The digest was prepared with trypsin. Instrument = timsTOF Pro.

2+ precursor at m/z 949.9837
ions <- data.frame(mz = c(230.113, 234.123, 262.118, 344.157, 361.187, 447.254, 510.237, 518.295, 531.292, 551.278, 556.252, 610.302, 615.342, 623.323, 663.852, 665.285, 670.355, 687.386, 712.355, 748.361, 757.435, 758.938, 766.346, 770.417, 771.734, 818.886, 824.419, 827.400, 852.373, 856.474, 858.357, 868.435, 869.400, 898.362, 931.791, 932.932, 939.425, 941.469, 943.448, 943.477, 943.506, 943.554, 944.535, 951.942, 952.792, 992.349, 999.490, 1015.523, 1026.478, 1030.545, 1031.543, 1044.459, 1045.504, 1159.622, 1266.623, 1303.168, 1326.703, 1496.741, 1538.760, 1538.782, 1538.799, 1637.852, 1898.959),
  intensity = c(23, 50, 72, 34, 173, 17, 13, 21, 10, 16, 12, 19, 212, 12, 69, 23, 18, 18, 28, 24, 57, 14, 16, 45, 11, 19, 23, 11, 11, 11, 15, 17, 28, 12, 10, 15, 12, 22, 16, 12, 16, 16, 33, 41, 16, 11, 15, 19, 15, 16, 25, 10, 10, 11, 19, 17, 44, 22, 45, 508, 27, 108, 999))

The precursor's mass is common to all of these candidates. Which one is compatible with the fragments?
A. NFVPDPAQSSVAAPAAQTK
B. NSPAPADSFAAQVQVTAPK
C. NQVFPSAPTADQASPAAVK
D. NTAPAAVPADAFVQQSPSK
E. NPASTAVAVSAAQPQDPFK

Option A.

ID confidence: very high, 99%
Fragment annotation: int. QT = 230.11, a2 = 234.12, b2 = 262.12, b3-17 = 344.16, b3 = 361.19, y4 = 447.25, y5 = 518.30, y6 = 615.34, y14^2+ = 663.85, y15-18^2+ = 712.36, y8 = 757.44, b8-17 = 852.37, y9 = 856.47, b8 = 869.40, b9-17 = 939.43, precursor-17^2+ = 941.47, y10 = 943.51, y11 = 1030.55, b13-18 = 1266.62, y14 = 1326.70, y16 = 1538.78, y17 = 1637.85, precursor = 1898.96